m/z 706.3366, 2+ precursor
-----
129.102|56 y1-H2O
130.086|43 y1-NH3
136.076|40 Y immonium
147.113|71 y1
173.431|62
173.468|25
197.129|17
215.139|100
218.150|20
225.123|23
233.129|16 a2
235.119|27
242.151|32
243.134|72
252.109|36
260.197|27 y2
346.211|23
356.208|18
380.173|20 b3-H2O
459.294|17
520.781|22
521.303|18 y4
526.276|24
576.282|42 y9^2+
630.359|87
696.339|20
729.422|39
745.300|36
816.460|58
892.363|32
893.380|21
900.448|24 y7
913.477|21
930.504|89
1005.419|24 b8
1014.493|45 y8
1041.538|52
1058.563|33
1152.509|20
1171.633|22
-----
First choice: YPHNYTDNFIK (confidence 0.99)
Molecular formula: C66H90N16O19
Error: +1.3 ppm
Intensity explained: 29%
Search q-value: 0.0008
Source protein: Recombination factor protein RarA (HMPREF0397_0137, D5RAA2)
Protein positions: 365-375
Species: Fusobacterium nucleatum
Precursor neutral mass: 1410.659 Da
Residues the ladder does not order: Y1-P2, Y5-D7

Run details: This sample is of Fusobacterium nucleatum subsp. nucleatum ATCC 23726 origin. Sample details: strain: ATCC 23726. The protein sample was treated with trypsin for digestion. The fragmentation method was HCD, and the measurements were made on Orbitrap Fusion.